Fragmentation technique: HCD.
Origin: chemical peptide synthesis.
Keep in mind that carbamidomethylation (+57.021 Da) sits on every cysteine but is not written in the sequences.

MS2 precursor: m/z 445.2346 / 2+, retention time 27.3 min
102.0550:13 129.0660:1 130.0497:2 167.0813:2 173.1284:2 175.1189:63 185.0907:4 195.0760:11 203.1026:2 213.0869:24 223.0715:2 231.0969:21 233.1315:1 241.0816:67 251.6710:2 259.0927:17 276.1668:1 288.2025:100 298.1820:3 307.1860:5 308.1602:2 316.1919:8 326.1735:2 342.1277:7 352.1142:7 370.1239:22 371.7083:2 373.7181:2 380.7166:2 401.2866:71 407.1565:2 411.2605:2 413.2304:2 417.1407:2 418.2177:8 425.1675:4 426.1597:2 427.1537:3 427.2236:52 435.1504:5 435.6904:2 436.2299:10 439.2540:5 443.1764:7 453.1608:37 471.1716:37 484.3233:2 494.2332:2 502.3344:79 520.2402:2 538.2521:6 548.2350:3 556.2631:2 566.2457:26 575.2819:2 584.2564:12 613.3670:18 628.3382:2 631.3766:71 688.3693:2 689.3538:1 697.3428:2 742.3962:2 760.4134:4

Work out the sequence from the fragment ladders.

At charge 2+, a precursor m/z of 445.2346 gives a neutral mass of 888.455 Da.

Beginning at water plus a proton (19.018), read the y ions from the C-terminus:
y1 175.1189: +156.1011 = R
y2 288.2025: +113.0836 = L/I
y3 401.2866: +113.0841 = L/I
y4 502.3344: +101.0478 = T
y5 631.3766: +129.0422 = E
y6 760.4134: +129.0368 = E
Remainder from the last y ion to MH+: 129.05 = E

EEETLLR, calculated mass 888.455 Da, is the peptide that was matched. The ladders do not distinguish L from I.

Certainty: secure
Peak identities: 102.0550: a1+, 175.1189: y1+, 231.0969: a2+, 241.0816: b2-H2O+, 251.6710: y4++, 259.0927: b2+, 288.2025: y2+, 307.1860: y5-H2O++, 316.1919: y5++, 370.1239: b3-H2O+, 371.7083: y6-H2O++, 380.7166: y6++, 401.2866: y3+, 436.2299: precursor-H2O++, 471.1716: b4-H2O+, 484.3233: y4-H2O+, 502.3344: y4+, 584.2564: b5-H2O+, 613.3670: y5-H2O+, 631.3766: y5+, 697.3428: b6-H2O+, 760.4134: y6+